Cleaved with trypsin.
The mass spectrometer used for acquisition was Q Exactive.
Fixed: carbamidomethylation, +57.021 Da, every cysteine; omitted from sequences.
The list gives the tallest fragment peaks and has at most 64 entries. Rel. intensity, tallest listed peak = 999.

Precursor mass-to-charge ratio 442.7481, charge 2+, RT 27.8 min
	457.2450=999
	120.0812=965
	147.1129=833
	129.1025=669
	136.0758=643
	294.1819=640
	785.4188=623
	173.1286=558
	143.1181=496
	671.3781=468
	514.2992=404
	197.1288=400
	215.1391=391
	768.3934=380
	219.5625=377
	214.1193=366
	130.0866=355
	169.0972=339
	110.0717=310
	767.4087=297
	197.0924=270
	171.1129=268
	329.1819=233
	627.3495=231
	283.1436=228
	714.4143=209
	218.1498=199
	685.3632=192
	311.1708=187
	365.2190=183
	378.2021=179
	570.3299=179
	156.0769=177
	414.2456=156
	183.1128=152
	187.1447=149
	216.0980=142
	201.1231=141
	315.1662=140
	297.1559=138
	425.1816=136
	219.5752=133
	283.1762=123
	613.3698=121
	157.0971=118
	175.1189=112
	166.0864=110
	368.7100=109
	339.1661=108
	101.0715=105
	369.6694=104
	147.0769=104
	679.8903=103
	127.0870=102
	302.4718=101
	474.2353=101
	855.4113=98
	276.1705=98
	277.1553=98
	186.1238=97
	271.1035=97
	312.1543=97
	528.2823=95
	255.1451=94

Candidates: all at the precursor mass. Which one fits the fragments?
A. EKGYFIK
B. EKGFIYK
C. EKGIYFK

Best fit: C
Match counts for b and y ions: 4 for A, 4 for B and 6 for C.

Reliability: high
Assigned peaks: 120.0812 (immonium F), 129.1025 (y(1)-H2O), 130.0866 (y(1)-NH3), 136.0758 (immonium Y), 147.1129 (y(1)), 276.1705 (y(2)-H2O), 277.1553 (y(2)-NH3), 294.1819 (y(2)), 297.1559 (b(3)-H2O), 315.1662 (b(3)), 457.2450 (y(3)), 570.3299 (y(4)), 627.3495 (y(5))